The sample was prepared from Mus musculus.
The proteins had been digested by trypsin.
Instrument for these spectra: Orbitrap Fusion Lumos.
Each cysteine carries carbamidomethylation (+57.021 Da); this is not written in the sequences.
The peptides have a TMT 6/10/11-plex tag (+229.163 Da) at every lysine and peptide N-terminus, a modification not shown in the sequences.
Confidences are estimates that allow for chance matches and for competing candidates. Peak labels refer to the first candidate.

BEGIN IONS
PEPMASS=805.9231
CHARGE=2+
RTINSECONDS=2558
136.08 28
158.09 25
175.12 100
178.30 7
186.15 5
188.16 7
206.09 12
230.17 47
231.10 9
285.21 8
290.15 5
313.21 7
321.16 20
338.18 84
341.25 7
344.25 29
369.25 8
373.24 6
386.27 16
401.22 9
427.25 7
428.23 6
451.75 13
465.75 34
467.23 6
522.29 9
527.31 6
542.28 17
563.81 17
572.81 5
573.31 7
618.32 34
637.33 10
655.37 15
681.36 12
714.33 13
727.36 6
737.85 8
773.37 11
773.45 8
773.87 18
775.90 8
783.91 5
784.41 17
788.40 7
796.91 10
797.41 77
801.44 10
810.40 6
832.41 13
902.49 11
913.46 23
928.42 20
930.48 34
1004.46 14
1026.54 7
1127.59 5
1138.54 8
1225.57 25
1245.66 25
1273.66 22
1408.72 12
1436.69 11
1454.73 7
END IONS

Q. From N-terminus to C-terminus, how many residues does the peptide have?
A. 11 residues.

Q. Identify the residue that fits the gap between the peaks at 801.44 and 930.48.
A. They sit 129.04 apart, and that matches glutamate (E) (residue mass 129.04).

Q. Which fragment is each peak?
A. 175.12 y1 +R, 338.18 y2 +Y, 467.23 y3 +E, 681.36 y5 +IT, 810.40 y6 +E, 1138.54 y9 +AQE, 1225.57 y10 +S, 386.27 b1 +R, 801.44 b5, 401.22 b5(2+), 930.48 b6 +E, 465.75 b6(2+), 522.29 b7(2+) +I, 572.81 b8(2+) +T, 1273.66 b9 +E, 637.33 b9(2+), 158.09 y1-NH3, 321.16 y2-NH3, 527.31 b3-NH3, 655.37 b4-NH3, 784.41 b5-NH3, 913.46 b6-NH3, 1026.54 b7-NH3, 1127.59 b8-NH3, 563.81 b8-H2O(2+), 773.45 a5, 902.49 a6, 1245.66 a9, 796.91 prec-H2O(2+), 797.41 prec-NH3(2+), 231.10 TE internal, 136.08 immonium Y, 230.17 whole tag, 573.31 b8(2+) isotope

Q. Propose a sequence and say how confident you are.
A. RSAQEEITEYR - very strong

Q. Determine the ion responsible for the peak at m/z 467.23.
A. Identity of m/z 467.23: y3 - the last 3 residues (EYR), charge 1+.